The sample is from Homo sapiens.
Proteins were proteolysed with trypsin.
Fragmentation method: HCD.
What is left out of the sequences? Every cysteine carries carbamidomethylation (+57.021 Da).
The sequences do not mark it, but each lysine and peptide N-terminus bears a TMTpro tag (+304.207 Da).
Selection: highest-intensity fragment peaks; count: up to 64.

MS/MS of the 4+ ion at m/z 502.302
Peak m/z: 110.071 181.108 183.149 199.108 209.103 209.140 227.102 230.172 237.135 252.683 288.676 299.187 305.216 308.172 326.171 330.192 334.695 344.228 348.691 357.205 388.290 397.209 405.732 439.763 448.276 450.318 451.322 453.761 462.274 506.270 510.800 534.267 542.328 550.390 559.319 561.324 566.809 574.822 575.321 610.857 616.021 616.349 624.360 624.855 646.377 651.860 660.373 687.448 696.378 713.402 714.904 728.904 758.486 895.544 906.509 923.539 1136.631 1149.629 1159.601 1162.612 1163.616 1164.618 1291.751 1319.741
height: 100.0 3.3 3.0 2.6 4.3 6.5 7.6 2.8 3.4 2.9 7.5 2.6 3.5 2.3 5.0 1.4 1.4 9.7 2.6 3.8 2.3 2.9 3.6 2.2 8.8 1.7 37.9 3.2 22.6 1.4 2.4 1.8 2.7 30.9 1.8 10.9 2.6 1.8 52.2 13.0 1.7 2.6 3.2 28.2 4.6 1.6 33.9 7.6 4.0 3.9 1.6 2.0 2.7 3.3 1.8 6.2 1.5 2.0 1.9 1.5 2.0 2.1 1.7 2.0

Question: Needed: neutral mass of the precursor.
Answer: 2005.179 Da, which is the difference m/z − 1.00728 multiplied by 4.

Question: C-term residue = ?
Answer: Lysine (K).

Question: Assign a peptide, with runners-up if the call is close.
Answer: RDHPLPEVAHVK - secure, 99%

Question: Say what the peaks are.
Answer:
imm(H): 110.071
AH-CO internal: 181.108
PE-CO internal: 199.108
AH internal: 209.103
HV-CO internal: 209.140
PE internal: 227.102
HV internal: 237.135
b2 2+: 288.676
tag ion: 305.216
VAH internal: 308.172
PEV internal: 326.171
y3 2+: 344.228
b3-NH3 2+: 348.691
b3 2+: 357.205
PEVA internal: 397.209
b4 2+: 405.732
y1: 451.322
b5-NH3 2+: 453.761
b5 2+: 462.274
b6 2+: 510.800
PEVAH internal: 534.267
y7 2+: 542.328
y2: 550.390
b2-NH3: 559.319
b7-NH3 2+: 566.809
b7 2+: 575.321
b8 2+: 624.855
b9-NH3 2+: 651.860
b9 2+: 660.373
y3: 687.448
b3-NH3: 696.378
b3: 713.402
b10 2+: 728.904
y4: 758.486
a5: 895.544
b5-NH3: 906.509
b5: 923.539
b7: 1149.629
a9: 1291.751
b9: 1319.741

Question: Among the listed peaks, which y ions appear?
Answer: y1, y2, y3, y4 and y7.